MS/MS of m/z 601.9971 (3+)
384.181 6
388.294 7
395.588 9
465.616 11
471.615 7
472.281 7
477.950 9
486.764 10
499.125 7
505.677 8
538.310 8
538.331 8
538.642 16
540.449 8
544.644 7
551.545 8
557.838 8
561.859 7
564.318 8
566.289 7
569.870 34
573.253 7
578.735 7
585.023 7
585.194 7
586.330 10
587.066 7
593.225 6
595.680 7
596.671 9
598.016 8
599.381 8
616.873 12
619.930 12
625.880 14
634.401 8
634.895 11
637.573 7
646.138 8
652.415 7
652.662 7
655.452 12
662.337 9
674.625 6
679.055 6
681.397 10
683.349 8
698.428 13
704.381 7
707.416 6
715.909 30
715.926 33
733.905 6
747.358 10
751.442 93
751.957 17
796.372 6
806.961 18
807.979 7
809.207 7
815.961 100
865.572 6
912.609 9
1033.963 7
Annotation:
m/z 815.961: y14 2+
m/z 751.442: y13 2+
m/z 569.870: y10 2+
m/z 715.926: y12 2+
m/z 806.961: y14-H2O 2+
m/z 625.880: y11-NH3 2+
m/z 655.452: y6
m/z 634.401: y11 2+
m/z 388.294: y3
m/z 707.416: y12-NH3 2+
Matches:
1. (ac)-MEAYEQVQKGPLKLK - 0.99
Modified residues: acetylation on the N-terminus; Chemical formula: C81H134N20O24S; Calculated mass: 1802.9601 Da; Mass error: +5.2 ppm; Matched intensity: 41%; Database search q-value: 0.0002; From protein: Protein FAM32A (Fam32a, Q9CR80); Location: 1-15; Measured neutral mass: 1802.969 Da; Stretches of unproven order: Q6-K9, G10-L12, K13-K15

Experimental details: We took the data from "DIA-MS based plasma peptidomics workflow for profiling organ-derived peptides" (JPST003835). Taxon: Mus musculus. Sample conditions: material: liver; extract: endogenous peptide extract. The experiment did not involve protease digestion of the sample. Source instrument: timsTOF HT.